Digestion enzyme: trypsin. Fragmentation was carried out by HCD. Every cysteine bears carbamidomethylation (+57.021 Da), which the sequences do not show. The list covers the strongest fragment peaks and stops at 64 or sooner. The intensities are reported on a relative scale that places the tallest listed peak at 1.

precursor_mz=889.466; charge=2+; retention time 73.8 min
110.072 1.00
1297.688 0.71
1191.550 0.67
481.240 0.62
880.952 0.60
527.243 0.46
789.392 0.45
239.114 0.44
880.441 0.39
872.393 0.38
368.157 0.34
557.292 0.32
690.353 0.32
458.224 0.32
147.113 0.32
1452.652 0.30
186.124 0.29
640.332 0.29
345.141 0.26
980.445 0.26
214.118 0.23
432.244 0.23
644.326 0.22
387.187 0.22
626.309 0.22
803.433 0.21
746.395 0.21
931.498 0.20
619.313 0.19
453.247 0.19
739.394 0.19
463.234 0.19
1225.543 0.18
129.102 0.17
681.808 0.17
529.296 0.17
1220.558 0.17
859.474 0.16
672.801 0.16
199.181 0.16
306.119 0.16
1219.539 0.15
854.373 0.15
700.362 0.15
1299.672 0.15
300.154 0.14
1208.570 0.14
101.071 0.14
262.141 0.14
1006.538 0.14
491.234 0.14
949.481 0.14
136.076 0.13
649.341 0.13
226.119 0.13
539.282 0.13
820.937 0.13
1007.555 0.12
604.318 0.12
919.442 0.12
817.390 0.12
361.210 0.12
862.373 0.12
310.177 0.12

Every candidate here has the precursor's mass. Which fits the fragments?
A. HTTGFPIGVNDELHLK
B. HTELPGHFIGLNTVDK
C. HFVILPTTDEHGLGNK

B - HTELPGHFIGLNTVDK. Matching b and y ions: 3 for A, 12 for B and 2 for C.

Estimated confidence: almost certain
Marked peaks:
110.07: immonium H
1297.69: y12
481.24: b4
880.95: prec-NH3++
239.11: b2
368.16: b3
147.11: y1
746.40: y7
453.25: a4
463.23: b4-H2O
129.10: y1-H2O
859.47: y8
700.36: b13-H2O++
262.14: y2
649.34: y12++
820.94: y15++
919.44: b8
361.21: y3